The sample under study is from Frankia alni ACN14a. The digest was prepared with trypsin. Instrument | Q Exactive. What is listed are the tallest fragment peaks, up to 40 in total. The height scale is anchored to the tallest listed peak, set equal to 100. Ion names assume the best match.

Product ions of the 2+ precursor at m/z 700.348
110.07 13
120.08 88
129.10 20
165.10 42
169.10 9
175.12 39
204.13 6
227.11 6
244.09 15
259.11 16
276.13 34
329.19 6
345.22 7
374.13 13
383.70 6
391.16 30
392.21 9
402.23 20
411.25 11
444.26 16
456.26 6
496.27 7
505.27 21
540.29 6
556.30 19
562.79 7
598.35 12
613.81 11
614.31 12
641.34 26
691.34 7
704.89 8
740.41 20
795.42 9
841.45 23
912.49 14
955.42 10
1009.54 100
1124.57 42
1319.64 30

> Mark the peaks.
175.12 y1+ +R, 411.25 y3+ +HV, 540.29 y4+ +E, 641.34 y5+ +T, 740.41 y6+ +V, 841.45 y7+ +T, 912.49 y8+ +A, 1009.54 y9+ +P, 505.27 y9++, 1124.57 y10+ +D, 562.79 y10++, 276.13 b2+ +FQ, 391.16 b3+ +D, 496.27 y9-H2O++, 259.11 b2-NH3+, 374.13 b3-NH3+, 691.34 prec-H2O++, 169.10 PA internal, 244.09 QD internal, 110.07 imm. H, 120.08 imm. F

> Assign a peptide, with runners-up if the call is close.
FQDPATVTEHVR
Match probability: 90%
Other candidates: none found

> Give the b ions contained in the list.
b2 and b3.

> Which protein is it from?
Two-component system response regulator (FRAAL6583, Q0RBI0), residues 164 to 175.

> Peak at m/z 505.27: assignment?
The ion y9++ gives the peak at m/z 505.27; it corresponds to the last 9 residues (PATVTEHVR), charge 2+.

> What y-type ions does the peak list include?
y1, y3, y4, y5, y6, y7, y8, y9 and y10.